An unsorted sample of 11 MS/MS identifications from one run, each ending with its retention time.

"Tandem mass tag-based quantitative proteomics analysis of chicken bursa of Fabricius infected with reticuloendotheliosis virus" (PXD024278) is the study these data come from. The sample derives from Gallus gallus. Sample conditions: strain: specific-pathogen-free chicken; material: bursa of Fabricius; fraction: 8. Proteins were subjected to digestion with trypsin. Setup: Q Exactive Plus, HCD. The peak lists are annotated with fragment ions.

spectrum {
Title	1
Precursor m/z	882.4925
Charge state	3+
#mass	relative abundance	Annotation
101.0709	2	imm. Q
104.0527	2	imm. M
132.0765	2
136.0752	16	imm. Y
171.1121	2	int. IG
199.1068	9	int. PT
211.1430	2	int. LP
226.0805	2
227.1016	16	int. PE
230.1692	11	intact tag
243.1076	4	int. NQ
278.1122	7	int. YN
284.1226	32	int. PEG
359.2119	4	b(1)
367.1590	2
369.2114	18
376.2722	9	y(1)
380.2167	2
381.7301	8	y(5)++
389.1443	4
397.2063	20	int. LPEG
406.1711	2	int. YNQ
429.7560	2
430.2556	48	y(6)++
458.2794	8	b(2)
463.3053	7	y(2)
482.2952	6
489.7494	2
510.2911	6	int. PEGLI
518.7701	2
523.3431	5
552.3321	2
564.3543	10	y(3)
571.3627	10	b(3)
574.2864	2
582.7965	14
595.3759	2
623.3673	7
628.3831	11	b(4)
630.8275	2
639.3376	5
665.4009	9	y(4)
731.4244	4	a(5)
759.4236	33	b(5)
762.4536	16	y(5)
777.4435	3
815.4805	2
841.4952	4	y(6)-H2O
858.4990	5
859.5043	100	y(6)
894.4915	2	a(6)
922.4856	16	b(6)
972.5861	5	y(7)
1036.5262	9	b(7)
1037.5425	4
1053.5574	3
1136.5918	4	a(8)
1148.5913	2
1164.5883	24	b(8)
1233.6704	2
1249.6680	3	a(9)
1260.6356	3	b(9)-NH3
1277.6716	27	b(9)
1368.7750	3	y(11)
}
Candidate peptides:
1. (tmt)-EVIGMYNQLPEGLIPPTTSK(tmt), almost certain, 99%
Eluted at 32.2 min

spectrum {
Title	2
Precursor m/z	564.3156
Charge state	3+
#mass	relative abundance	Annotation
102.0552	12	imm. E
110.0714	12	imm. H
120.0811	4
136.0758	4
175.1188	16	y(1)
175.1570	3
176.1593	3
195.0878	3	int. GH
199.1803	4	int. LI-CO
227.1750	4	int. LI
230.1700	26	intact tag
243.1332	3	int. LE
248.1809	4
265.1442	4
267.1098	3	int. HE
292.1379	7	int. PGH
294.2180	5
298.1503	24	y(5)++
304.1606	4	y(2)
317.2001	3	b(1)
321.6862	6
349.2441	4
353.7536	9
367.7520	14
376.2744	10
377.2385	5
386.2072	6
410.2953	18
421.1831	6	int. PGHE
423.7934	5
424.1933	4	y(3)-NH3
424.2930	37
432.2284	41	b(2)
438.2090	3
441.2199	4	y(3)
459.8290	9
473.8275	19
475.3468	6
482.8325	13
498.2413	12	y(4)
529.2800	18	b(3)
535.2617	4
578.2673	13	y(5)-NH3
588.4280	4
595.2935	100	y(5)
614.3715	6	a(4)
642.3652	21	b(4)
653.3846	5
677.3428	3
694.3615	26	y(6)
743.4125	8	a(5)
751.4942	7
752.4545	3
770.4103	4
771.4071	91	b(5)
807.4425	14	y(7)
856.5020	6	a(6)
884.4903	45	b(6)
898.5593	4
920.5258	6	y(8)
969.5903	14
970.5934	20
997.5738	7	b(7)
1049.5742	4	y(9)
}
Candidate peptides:
1. (tmt)-SDPLELIVPGHER, almost certain, 99%
Eluted at 26.8 min

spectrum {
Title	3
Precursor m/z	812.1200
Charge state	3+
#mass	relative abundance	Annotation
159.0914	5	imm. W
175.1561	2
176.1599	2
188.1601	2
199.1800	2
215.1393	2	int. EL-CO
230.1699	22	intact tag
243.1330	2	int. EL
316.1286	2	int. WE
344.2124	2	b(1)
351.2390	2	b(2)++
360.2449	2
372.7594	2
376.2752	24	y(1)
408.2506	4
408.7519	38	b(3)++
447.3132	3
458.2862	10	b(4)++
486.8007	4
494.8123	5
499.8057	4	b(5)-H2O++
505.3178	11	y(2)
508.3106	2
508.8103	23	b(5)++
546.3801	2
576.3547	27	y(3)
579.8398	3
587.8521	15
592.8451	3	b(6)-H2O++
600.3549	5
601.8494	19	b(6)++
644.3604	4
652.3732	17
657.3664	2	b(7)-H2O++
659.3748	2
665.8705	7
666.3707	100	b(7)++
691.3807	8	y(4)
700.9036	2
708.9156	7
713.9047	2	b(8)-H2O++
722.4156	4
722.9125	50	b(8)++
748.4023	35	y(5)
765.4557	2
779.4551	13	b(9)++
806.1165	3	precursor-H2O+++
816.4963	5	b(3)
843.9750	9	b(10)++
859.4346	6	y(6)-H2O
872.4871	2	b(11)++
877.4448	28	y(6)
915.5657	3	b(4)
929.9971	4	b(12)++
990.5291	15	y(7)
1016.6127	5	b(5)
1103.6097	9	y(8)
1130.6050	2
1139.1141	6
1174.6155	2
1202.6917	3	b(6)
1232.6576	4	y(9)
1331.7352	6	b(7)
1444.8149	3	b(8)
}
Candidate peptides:
1. (tmt)-NK(tmt)DVTWELLEGDAEK(tmt), almost certain, 99%
Eluted at 27.4 min

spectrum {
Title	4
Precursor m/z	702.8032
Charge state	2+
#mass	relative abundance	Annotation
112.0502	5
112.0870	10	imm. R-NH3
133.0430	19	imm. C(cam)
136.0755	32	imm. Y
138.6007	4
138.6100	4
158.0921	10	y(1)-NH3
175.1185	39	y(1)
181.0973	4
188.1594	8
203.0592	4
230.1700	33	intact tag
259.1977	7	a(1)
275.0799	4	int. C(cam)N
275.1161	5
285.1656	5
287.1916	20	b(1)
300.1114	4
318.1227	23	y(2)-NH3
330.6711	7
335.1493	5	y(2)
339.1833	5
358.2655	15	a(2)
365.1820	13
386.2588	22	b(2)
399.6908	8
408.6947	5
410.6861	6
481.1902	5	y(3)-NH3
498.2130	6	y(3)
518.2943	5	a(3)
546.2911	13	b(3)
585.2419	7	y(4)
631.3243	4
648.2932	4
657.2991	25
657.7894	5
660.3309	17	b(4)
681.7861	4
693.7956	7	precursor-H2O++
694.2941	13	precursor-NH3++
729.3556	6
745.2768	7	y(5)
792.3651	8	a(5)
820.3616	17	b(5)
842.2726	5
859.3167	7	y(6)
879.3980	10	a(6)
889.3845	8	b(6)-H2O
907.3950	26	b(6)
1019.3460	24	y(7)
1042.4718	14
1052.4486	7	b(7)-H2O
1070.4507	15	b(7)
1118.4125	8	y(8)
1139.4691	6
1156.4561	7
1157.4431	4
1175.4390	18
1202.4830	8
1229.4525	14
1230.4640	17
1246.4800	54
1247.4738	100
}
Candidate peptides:
1. (tmt)-GVC(cam)NC(cam)SYC(cam)R, almost certain, 99%
Eluted at 9.6 min

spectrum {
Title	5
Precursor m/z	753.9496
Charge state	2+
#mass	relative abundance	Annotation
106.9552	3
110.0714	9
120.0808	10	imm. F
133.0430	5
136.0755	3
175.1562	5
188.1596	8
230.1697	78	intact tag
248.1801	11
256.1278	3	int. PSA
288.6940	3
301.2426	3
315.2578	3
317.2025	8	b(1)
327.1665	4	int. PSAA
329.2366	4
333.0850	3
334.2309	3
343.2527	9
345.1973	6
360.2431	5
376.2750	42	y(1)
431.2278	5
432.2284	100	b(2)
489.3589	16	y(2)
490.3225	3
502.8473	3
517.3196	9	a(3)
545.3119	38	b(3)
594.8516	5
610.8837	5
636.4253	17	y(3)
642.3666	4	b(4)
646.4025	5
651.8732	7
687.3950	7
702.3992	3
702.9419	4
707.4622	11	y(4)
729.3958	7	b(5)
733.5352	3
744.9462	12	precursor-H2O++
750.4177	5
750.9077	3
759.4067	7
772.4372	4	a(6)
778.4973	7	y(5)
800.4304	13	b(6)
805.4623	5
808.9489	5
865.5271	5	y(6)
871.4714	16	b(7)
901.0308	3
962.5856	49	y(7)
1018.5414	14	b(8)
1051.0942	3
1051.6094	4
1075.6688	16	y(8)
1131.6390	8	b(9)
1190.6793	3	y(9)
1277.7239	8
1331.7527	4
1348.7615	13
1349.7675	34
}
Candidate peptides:
1. (tmt)-SDLPSAAFLK(tmt), almost certain, 99%
Eluted at 27.6 min

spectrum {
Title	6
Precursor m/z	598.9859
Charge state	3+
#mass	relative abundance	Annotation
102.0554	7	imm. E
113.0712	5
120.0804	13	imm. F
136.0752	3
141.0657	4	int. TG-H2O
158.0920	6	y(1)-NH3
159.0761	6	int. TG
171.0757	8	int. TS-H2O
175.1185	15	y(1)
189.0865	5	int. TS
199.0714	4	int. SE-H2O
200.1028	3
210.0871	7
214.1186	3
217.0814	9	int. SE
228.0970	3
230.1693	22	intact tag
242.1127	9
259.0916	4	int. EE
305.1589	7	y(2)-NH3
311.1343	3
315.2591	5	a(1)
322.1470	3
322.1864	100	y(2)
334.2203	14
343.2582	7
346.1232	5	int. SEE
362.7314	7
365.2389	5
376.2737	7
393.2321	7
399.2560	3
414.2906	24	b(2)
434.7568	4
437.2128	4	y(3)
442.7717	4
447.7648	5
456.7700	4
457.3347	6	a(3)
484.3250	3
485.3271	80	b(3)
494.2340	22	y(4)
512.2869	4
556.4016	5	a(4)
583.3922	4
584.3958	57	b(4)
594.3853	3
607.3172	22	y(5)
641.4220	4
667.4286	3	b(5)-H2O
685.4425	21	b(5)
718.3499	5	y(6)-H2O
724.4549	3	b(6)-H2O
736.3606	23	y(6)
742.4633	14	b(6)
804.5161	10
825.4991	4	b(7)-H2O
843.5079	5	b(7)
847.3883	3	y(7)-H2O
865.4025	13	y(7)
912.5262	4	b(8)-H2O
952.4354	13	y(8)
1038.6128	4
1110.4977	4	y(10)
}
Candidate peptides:
1. (tmt)-LAAVTGTSEELGDFR, almost certain, 99%
Eluted at 26.7 min

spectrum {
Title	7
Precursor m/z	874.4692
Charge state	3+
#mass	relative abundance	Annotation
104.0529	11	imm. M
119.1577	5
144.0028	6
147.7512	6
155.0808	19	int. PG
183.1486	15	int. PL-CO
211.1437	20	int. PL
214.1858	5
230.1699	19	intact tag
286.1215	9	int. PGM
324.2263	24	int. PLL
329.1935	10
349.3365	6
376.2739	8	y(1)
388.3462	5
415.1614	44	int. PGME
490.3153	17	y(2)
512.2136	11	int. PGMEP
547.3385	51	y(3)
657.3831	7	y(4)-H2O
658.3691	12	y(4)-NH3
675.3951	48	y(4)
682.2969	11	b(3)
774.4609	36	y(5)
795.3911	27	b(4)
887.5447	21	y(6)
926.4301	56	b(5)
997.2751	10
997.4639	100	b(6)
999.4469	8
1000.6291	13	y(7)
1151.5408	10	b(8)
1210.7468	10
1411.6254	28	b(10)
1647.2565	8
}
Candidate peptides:
1. (tmt)-EC(cam)YLMAPGMEPLLLVQGNK(tmt), almost certain, 99%
Eluted at 35.1 min

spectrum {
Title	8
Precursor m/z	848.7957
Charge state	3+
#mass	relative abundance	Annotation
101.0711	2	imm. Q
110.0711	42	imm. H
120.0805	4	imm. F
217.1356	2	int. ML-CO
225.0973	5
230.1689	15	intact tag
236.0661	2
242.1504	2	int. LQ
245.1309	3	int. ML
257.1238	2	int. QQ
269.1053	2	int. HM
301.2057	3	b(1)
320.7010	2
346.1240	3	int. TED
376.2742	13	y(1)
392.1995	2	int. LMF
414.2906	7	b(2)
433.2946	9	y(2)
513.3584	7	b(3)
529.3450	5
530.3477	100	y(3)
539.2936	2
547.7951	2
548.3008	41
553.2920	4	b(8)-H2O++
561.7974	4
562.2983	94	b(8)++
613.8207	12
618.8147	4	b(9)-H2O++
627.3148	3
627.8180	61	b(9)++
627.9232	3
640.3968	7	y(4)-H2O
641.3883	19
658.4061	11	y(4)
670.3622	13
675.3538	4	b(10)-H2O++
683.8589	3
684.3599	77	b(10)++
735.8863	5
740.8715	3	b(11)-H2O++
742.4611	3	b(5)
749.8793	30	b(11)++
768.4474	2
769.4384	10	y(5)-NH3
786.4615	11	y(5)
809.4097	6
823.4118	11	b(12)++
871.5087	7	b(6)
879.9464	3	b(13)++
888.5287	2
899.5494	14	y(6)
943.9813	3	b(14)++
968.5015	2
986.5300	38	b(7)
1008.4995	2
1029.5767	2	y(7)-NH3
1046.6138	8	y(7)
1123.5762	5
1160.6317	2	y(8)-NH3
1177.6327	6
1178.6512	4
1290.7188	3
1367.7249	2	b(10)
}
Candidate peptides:
1. (tmt)-ALVQTEDHMLMFLQQPGK(tmt), almost certain, 99%
Eluted at 31.1 min

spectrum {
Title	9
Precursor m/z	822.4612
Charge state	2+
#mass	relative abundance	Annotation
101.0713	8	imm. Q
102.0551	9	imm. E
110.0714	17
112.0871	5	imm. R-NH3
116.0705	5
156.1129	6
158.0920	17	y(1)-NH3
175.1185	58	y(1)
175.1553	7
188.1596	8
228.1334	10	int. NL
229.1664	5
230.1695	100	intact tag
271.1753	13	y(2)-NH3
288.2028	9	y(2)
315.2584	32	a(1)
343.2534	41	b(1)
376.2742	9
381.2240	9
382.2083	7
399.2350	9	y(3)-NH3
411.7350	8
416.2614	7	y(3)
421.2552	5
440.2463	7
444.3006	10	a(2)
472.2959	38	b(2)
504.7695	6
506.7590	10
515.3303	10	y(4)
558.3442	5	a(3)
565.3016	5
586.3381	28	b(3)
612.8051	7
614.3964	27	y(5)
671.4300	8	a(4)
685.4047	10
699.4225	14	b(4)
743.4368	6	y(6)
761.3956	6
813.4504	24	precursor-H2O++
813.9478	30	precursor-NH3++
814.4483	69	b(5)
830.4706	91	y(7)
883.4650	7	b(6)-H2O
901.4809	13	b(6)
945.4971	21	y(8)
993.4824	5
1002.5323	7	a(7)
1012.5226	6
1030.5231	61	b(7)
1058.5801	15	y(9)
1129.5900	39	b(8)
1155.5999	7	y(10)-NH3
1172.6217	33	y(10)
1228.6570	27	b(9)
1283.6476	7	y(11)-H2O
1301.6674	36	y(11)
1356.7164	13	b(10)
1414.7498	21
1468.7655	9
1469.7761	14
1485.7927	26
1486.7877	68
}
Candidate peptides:
1. (tmt)-LENLDSEVVQLR, almost certain, 99%
Eluted at 27.2 min

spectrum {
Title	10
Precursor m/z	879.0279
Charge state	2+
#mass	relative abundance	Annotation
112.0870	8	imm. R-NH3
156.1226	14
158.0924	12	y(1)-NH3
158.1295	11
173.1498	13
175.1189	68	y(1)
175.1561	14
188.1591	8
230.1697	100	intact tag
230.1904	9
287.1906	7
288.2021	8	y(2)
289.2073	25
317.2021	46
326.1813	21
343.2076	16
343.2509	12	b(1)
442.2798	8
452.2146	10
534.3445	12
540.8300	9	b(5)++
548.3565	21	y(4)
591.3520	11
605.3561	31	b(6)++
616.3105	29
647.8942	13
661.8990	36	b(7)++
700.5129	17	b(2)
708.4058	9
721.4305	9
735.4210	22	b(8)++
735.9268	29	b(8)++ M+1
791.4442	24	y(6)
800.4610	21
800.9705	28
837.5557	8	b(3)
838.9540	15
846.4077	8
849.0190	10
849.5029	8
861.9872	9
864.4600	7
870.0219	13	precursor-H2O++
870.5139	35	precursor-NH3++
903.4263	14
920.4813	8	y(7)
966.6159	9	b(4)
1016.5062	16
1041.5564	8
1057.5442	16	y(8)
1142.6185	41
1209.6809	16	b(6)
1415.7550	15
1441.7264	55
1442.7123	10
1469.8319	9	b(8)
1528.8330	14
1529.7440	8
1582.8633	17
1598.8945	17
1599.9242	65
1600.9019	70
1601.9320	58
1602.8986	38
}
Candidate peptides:
1. (tmt)-LK(tmt)HENELFLR, almost certain, 99%
Eluted at 18.5 min

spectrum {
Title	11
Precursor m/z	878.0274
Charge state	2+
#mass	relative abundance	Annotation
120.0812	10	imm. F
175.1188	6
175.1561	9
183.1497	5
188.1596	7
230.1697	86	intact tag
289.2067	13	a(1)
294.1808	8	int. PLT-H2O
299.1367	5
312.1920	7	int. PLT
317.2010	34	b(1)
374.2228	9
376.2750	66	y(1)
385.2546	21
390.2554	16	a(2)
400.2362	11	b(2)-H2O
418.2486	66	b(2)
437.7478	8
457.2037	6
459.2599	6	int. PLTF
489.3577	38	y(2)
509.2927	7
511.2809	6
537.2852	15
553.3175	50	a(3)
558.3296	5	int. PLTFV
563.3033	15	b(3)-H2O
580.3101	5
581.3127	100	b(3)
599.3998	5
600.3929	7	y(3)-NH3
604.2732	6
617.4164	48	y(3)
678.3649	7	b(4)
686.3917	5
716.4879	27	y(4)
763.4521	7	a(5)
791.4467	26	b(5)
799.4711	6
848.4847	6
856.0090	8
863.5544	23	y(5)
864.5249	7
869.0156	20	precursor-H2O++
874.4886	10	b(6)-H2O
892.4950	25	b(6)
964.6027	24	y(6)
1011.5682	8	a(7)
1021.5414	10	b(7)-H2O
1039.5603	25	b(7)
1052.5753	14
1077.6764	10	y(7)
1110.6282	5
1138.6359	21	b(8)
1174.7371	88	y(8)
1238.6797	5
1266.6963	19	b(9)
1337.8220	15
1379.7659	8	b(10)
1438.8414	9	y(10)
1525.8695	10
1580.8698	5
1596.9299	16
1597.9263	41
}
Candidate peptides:
1. (tmt)-STYPLTFVQLK(tmt), almost certain, 99%
Eluted at 31.2 min